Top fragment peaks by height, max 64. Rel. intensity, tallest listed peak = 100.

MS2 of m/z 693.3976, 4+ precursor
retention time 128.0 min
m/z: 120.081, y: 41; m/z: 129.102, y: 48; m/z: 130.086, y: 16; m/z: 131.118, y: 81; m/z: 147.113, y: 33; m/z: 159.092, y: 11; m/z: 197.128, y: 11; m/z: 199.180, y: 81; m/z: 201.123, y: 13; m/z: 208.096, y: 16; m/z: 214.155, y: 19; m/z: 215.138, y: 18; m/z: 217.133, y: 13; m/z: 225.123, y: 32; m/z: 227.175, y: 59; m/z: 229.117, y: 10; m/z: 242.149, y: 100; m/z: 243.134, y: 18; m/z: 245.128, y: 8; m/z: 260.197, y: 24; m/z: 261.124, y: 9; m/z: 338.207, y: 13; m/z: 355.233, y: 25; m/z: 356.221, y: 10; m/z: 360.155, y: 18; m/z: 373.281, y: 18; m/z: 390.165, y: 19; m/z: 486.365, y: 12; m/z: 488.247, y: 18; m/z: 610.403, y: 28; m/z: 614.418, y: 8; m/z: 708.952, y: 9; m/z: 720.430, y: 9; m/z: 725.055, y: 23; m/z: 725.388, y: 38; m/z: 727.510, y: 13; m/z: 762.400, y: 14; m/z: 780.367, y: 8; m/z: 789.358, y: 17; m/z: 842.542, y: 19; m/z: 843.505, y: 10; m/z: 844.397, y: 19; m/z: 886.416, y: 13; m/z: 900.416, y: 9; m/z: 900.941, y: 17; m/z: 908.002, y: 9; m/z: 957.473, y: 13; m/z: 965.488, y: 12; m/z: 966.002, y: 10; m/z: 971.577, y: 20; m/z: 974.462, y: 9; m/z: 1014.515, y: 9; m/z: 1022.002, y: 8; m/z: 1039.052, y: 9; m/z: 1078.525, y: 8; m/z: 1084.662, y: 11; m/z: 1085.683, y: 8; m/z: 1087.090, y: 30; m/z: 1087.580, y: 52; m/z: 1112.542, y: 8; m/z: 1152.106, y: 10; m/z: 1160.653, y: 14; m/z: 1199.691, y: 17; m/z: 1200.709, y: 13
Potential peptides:
* GKEIDIDDVAAINPELLQLLPLRPK (confidence 0.60)
Identified fragments: 147.113 -> y1, 610.403 -> y5, 708.952 -> y12 2+, 886.416 -> b8, 129.102 -> y1-H2O, 130.086 -> y1-NH3

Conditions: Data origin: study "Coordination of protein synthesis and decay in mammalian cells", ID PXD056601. The biological material was derived from Mus musculus. Digestion was done with trypsin. Precursors were fragmented using HCD; instrument: Orbitrap Exploris 480.